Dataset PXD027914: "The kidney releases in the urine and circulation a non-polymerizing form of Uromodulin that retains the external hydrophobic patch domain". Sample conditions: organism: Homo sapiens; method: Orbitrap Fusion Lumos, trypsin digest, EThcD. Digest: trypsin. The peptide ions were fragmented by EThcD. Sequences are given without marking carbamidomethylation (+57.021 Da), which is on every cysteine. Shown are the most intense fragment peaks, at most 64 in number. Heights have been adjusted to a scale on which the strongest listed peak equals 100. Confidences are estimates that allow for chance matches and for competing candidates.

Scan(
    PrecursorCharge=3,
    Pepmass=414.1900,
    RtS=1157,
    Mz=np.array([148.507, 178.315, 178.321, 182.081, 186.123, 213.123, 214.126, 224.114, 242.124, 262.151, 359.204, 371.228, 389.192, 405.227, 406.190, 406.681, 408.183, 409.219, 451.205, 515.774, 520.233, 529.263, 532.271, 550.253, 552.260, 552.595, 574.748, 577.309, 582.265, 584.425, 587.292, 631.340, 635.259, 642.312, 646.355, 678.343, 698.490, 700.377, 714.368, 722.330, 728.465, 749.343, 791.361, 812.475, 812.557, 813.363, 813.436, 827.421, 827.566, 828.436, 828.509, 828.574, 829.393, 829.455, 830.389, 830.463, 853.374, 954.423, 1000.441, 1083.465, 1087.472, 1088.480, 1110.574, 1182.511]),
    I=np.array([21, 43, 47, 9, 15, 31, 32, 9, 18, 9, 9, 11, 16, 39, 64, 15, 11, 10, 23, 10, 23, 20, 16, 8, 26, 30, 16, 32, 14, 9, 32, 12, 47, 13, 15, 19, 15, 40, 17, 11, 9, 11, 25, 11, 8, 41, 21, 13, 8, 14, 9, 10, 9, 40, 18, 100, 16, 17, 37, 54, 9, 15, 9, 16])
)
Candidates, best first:
- HSFMDRYER [firm, 99%]
Modifications: none | Calculated mass: 1239.5455 Da | Precursor mass error: +2.2 ppm | Measured neutral mass: 1239.548 Da | Residues whose order the peaks leave open: none
Marked peaks: 242.124: c2, 389.192: c3, 408.183: precursor-18^3+, 451.205: z3, 520.233: c4, 635.259: c5, 722.330: z5, 791.361: c6, 853.374: z6, 954.423: c7, 1000.441: z7, 1083.465: c8, 1087.472: z8, 1088.480: z8+1